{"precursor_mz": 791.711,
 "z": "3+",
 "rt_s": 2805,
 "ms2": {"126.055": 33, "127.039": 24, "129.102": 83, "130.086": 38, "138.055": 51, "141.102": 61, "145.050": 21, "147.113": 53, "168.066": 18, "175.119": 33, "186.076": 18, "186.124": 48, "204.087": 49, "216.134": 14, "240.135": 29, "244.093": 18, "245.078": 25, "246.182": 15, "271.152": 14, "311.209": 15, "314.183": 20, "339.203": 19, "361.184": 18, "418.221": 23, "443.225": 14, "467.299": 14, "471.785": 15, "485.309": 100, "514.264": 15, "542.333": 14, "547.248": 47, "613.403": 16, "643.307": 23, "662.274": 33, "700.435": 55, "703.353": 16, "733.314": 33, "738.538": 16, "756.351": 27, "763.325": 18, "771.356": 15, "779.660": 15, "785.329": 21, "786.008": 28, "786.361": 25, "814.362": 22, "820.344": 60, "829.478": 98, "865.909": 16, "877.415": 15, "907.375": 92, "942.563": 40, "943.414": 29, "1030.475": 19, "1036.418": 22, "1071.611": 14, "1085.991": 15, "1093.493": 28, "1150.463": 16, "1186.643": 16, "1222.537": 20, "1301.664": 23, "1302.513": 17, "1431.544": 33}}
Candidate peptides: {"[Carbamidomethyl]-KQEAEGNEEDDEIESKPAAVK": 0.85, "K[Carbamidomethyl]QEAEGNEEDDEIESKPAAVK": 0.05}
These differ only in where the modification sits.
Theoretical neutral mass: 2372.0979 Da
Explained intensity: 49%
Bonds covered: 16 of 20
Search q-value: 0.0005
Protein's organism: Bombyx mori
Assigned peaks, assuming the first: y1-18 = 129.102, y1-17 = 130.086, y1 = 147.113, b1 = 186.124, int. SK = 216.134, int. PAA = 240.135, int. NE = 244.093, int. ED = 245.078, y2 = 246.182, b2 = 314.183, int. PAAV = 339.203, b3 = 443.225, y9^2 = 471.785, y5 = 485.309, b4 = 514.264, y6 = 613.403, b5 = 643.307, y7 = 700.435, y8 = 829.478, y16^2 = 865.909, y9 = 942.563, b8 = 943.414, y19^2 = 1030.475, y10 = 1071.611, y20-17^2 = 1085.991, y11 = 1186.643, y12 = 1301.664, b11 = 1302.513, b12 = 1431.544

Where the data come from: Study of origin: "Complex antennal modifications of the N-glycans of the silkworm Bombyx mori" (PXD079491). The sample was prepared from Bombyx mori. Cleavage enzyme: trypsin. Measured on Q Exactive HF (HCD).